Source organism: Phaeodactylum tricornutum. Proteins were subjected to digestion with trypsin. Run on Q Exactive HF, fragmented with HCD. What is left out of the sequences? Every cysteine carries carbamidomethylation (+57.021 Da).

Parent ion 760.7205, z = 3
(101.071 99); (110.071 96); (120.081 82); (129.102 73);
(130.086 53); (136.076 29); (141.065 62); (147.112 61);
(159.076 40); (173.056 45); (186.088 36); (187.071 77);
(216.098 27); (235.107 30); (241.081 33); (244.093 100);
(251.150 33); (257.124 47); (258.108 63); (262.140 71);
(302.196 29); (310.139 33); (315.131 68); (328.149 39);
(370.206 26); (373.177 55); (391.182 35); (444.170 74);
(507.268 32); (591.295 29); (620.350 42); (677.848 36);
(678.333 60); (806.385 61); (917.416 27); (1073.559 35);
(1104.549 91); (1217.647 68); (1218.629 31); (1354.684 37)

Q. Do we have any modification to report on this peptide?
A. The answer is no.

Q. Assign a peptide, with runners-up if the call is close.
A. {"ADQEIANALHLGLQGASSIEDK": "99%"}

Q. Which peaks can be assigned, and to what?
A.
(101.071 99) [imm Q]; (110.071 96) [imm H]; (120.081 82) [n/a]; (129.102 73) [y(1)-H2O];
(130.086 53) [y(1)-NH3]; (136.076 29) [n/a]; (141.065 62) [n/a]; (147.112 61) [y(1)];
(159.076 40) [a(2)]; (173.056 45) [n/a]; (186.088 36) [int. AN]; (187.071 77) [b(2)];
(216.098 27) [int. GAS]; (235.107 30) [n/a]; (241.081 33) [n/a]; (244.093 100) [int. DQ];
(251.150 33) [int. LH]; (257.124 47) [int. ANA]; (258.108 63) [int. QE]; (262.140 71) [y(2)];
(302.196 29) [n/a]; (310.139 33) [n/a]; (315.131 68) [b(3)]; (328.149 39) [n/a];
(370.206 26) [int. IANA]; (373.177 55) [y(3)-H2O]; (391.182 35) [y(3)]; (444.170 74) [b(4)];
(507.268 32) [n/a]; (591.295 29) [y(5)]; (620.350 42) [n/a]; (677.848 36) [y(13)²⁺];
(678.333 60) [y(6)]; (806.385 61) [y(8)]; (917.416 27) [y(9)-NH3]; (1073.559 35) [n/a];
(1104.549 91) [y(11)]; (1217.647 68) [y(12)]; (1218.629 31) [n/a]; (1354.684 37) [y(13)]

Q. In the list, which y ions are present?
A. y1, y2, y3, y5, y6, y8, y11, y12 and y13.